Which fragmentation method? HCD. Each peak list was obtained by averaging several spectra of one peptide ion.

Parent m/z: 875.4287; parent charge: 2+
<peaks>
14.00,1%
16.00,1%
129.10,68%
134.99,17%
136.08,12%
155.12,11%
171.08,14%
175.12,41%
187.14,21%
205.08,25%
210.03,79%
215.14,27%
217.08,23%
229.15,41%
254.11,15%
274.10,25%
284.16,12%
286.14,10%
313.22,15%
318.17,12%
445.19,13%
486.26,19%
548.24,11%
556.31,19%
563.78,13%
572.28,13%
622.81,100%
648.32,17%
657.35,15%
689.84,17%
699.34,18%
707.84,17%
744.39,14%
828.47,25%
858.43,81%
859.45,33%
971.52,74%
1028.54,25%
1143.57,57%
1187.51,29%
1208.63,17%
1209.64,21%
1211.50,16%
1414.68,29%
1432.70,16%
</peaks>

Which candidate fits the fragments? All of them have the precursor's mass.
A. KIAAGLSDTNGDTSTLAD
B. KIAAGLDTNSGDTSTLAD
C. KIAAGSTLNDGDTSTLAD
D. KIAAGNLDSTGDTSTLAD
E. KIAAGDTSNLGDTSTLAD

E

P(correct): 0.99
Matched peaks:
| m/z | ion |
|---|---|
| 205.08 | y2 |
| 318.17 | y3 |
| 313.22 | b3 |
| 556.31 | b6 |
| 657.35 | b7 |
| 744.39 | b8 |
| 858.43 | b9 |
| 971.52 | b10 |
| 486.26 | b10^2+ |
| 1028.54 | b11 |
| 1143.57 | b12 |
| 572.28 | b12^2+ |
| 622.81 | b13^2+ |
| 1432.70 | b15 |
| 563.78 | b12-NH3^2+ |
| 1414.68 | b15-H2O |
| 707.84 | b15-H2O^2+ |
| 187.14 | int. TL-CO |
| 215.14 | int. TL |
| 217.08 | int. DT |
| 274.10 | int. GDT |
| 286.14 | int. LGD |